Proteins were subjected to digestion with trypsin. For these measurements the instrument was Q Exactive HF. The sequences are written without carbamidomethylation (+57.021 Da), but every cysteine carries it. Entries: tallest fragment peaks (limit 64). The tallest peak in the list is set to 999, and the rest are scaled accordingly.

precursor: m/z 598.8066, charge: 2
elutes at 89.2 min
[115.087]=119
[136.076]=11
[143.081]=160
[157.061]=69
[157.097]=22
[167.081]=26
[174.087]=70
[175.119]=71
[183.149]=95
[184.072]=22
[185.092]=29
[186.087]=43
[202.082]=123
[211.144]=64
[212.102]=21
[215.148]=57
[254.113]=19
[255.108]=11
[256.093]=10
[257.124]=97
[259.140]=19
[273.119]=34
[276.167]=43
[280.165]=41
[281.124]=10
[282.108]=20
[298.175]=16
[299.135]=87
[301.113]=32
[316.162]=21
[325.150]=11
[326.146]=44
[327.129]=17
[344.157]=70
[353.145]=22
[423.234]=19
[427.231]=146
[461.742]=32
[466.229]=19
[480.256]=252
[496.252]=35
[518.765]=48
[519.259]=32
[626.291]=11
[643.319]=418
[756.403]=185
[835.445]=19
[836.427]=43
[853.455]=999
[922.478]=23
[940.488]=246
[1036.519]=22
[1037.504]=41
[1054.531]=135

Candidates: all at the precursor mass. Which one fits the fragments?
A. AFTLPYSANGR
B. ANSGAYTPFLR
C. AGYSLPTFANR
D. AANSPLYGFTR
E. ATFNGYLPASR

D, i.e. AANSPLYGFTR.

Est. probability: 0.99
Peak labels: {"115.087": "a2", "136.076": "Y immonium", "143.081": "b2", "157.097": "internal-SP-CO", "167.081": "internal-SP-H2O", "174.087": "internal-NS-CO", "175.119": "y1", "183.149": "internal-PL-CO", "184.072": "internal-NS-H2O", "185.092": "internal-SP", "186.087": "internal-AN", "202.082": "internal-NS", "211.144": "internal-PL", "255.108": "internal-ANS-H2O", "257.124": "b3", "259.140": "y2-NH3", "273.119": "internal-ANS", "276.167": "y2", "280.165": "internal-SPL-H2O", "281.124": "internal-NSP-H2O", "298.175": "internal-SPL", "299.135": "internal-NSP", "316.162": "a4", "326.146": "b4-H2O", "327.129": "b4-NH3", "344.157": "b4", "423.234": "y3", "427.231": "y7++", "461.742": "y8-H2O++", "480.256": "y4", "518.765": "y9-H2O++", "519.259": "y9-NH3++", "626.291": "y5-NH3", "643.319": "y5", "756.403": "y6", "835.445": "y7-H2O", "836.427": "y7-NH3", "853.455": "y7", "922.478": "y8-H2O", "940.488": "y8", "1036.519": "y9-H2O", "1037.504": "y9-NH3", "1054.531": "y9"}